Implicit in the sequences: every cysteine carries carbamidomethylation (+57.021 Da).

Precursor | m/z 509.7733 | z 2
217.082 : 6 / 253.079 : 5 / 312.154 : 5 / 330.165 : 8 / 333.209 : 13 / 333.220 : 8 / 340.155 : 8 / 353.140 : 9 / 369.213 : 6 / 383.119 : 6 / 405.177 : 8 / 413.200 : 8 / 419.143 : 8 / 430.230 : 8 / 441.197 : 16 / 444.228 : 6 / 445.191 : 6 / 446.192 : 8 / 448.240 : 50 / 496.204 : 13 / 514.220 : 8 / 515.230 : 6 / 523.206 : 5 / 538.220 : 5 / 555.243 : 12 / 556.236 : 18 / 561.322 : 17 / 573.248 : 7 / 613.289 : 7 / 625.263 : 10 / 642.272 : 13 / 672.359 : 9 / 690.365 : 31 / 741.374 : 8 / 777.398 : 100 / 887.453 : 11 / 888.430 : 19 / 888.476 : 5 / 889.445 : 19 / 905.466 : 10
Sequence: LQSEIDSVK
Reliability: 99%
Other contenders: nothing close
Modified residues: none | Molecular formula: C43H75N11O17 | Error: -2.2 ppm | Precursor neutral mass: 1017.532 Da | Stretches of unproven order: L1-Q2, S7-K9
Annotated peaks:
  777.398 y7
  448.240 y4
  690.365 y6
  888.430 y8-NH3
  561.322 y5
  441.197 b4-NH3
  333.209 y3
  887.453 y8-H2O
  672.359 y6-H2O
  430.230 y4-H2O
  330.165 int. SEI
  217.082 int. SE
  445.191 int. SEID
  444.228 y8-H2O 2+
  312.154 b3-NH3

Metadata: The digesting enzyme was trypsin. MS used: timsTOF Pro.